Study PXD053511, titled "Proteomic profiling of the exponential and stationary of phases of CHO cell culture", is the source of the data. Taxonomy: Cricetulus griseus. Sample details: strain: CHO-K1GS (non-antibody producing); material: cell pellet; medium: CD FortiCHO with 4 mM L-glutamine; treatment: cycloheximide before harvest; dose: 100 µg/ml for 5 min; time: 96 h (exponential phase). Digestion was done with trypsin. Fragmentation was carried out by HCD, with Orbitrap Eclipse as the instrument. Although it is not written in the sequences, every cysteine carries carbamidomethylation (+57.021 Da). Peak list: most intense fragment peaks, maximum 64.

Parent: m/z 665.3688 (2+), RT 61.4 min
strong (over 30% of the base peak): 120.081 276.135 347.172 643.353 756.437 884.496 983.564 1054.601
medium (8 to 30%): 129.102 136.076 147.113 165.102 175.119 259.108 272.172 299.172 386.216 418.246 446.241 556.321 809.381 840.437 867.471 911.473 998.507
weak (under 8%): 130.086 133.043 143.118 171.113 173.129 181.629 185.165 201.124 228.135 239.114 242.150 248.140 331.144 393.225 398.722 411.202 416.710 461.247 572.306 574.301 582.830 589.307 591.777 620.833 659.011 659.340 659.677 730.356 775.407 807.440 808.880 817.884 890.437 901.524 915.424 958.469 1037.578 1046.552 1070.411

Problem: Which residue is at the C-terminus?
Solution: R, arginine.

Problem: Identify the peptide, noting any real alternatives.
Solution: FQAVQISGLNPR (secure)

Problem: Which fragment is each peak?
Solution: 120.081: F immonium; 143.118: int(AV-28); 171.113: int(AV); 173.129: int(IS-28); 175.119: y1; 201.124: int(IS); 228.135: int(VQ); 242.150: int(QI); 248.140: a2; 259.108: b2-17; 272.172: y2; 276.135: b2; 299.172: int(QAV); 347.172: b3; 386.216: y3; 418.246: a4; 446.241: b4; 556.321: y5; 574.301: b5; 582.830: y11-18(2+); 643.353: y6; 756.437: y7; 867.471: y8-17; 884.496: y8; 983.564: y9; 1037.578: y10-17; 1054.601: y10

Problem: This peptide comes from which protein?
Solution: Peptide deformylase (Pdf, A0A8C2M4K1), residues 173 to 184; number of other genes with the same peptide: 2.